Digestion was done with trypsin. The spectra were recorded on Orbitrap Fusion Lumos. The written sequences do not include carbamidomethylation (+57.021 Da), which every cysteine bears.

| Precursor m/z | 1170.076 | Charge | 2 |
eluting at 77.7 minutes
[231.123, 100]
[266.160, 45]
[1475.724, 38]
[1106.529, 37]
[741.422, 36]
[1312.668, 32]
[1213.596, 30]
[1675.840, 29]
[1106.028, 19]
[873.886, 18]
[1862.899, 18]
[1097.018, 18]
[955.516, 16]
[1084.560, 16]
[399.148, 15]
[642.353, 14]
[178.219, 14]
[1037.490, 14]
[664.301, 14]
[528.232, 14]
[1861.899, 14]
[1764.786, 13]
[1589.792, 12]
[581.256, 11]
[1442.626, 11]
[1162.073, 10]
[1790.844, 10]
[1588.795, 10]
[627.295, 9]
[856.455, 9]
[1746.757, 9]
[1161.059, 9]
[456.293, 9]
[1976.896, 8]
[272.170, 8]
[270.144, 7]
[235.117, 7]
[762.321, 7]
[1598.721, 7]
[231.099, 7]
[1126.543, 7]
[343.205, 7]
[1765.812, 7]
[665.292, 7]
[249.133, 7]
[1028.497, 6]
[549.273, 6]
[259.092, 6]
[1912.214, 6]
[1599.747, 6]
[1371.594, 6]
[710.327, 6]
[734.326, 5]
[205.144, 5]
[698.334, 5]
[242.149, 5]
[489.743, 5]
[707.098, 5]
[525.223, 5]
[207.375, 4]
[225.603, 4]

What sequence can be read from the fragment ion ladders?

Precursor record: m/z 1170.076 | charge 2+ | neutral mass 2338.137 Da.

y series, C-terminal end first, starting from the mass of water plus a proton (19.018):
y2 272.170: +253.152 = a gap consistent with P + R
y3 343.205: +71.035 = A
y4 456.293: +113.088 = L/I
y 642.353: +186.060 = a gap consistent with W, or A + D, or E + G
y 741.422: +99.069 = V
y 856.455: +115.033 = D
y 955.516: +99.061 = V
y 1084.560: +129.044 = E
y 1213.596: +129.036 = E
y 1312.668: +99.072 = V
y 1475.724: +163.056 = Y
y 1588.795: +113.071 = L/I
y 1675.840: +87.045 = S
y 1861.899: +186.059 = a gap consistent with A + D, or E + G
Spacing between the final y ion and MH+: 477.25 = residues left unassigned

b ions read from the N-terminal end; the starting point is a proton (1.007):
b2 266.160: +265.153 = a gap consistent with H + K
b 549.273: +283.113 = a gap consistent with P + W
b 664.301: +115.028 = D
b 1126.543: +462.242 = residues left unassigned
b 1598.721: +472.178 = residues left unassigned

Given the precursor mass, the b ion at 266.160 and the y ion at 1861.899 break bonds that are 212.09 apart: a gap consistent with D + P
Given the precursor mass, the b ion at 549.273 and the y ion at 1861.899 break bonds that are 71.02 apart: A

These steps get as far as <gap 265.153><gap 212.09>ADSLYVEEVDV<gap 186.060>LA<gap 253.152>, leaving the gaps open. Mass does not tell L from I, so L stands for either.

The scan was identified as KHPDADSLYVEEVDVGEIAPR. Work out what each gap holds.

265.153 Da is KH, whose residues add up to 265.154.
212.09 Da is PD, whose residues add up to 212.080.
186.060 Da is GE, whose residues add up to 186.064.
253.152 Da is PR, whose residues add up to 253.154.
Calculated mass 2338.144 Da; observed 2338.137 Da.

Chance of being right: 0.99
Annotation: y_2 at 272.170, y_3 at 343.205, y_4 at 456.293, y_6 at 642.353, y_7 at 741.422, y_8 at 856.455, y_9 at 955.516, y_10 at 1084.560, y_11 at 1213.596, y_12 at 1312.668, y_13 at 1475.724, y_14 at 1588.795, y_15 at 1675.840, y_16 at 1790.844, y_17 at 1861.899, y_19 2+ at 1037.490, y_20 2+ at 1106.028, b_2 at 266.160, b_5 at 549.273, b_6 at 664.301, b_10 at 1126.543, b_14 at 1598.721, y_19-H2O 2+ at 1028.497, y_20-H2O 2+ at 1097.018, b_2-NH3 at 249.133, precursor-H2O 2+ at 1161.059, int(HP) at 235.117, int(EE) at 259.092, int(PDAD) at 399.148, y_20 2+ 13C at 1106.529, y_14 13C at 1589.792, y_17 13C at 1862.899